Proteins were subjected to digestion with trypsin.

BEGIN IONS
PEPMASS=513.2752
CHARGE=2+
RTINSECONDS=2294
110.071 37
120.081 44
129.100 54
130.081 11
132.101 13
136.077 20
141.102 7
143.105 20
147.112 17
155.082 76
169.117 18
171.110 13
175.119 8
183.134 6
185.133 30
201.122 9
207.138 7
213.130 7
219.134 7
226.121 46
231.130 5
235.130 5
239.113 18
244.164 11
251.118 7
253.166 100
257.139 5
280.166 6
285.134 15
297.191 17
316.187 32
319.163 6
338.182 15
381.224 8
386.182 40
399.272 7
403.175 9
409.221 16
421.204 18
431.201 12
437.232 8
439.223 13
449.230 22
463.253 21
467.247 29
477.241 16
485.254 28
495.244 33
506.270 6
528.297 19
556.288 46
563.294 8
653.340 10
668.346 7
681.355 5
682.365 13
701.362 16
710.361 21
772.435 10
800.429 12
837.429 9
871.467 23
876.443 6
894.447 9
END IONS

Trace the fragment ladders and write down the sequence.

Precursor m/z = 513.2752, charge = 2+, neutral mass = 1024.536 Da.

With water plus a proton (19.018) as the starting point, the y ladder from the C-terminus reads:
y1 132.101: +113.083 = L/I
y2 219.134: +87.033 = S
y3 316.187: +97.053 = P
y4 463.253: +147.066 = F
y6 701.362: +238.109 = a gap that fits H + T (order open)
y7 800.429: +99.067 = V
y8 871.467: +71.038 = A
Mass difference, last y ion to MH+: 154.08 = a gap that fits G + P (order open)

The b series is read from the N-terminus and starts from a proton (1.007):
b2 155.082: +154.075 = a gap that fits G + P (order open)
b3 226.121: +71.039 = A
b? 563.294: +337.173 = unidentified residues
b? 710.361: +147.067 = F
b? 894.447: +184.086 = a gap that fits P + S (order open)
Beyond the last b ion, up to the whole peptide (MH+, less water): 113.09 = L/I

Reading, N- to C-terminus: <154.075>AV<238.109>FPSL (unresolved stretches are given as masses). L = Leu or Ile.

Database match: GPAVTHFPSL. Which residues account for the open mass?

154.075 Da is GP, whose residues add up to 154.074.
238.109 Da is TH, whose residues add up to 238.107.
The peptide's calculated mass is 1024.534 Da.

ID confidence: very high
Labelled peaks:
132.101	y1 +L
219.134	y2 +S
316.187	y3 +P
463.253	y4 +F
701.362	y6 +TH
800.429	y7 +V
871.467	y8 +A
155.082	b2 +GP
226.121	b3 +A
563.294	b6 +VTH
710.361	b7 +F
894.447	b9 +PS
201.122	y2-H2O
876.443	b9-H2O
682.365	a7
338.182	internal VTH
386.182	internal THF
409.221	internal AVTH
485.254	internal VTHF
506.270	internal PAVTH
653.340	internal PAVTHF
110.071	immonium H
120.081	immonium F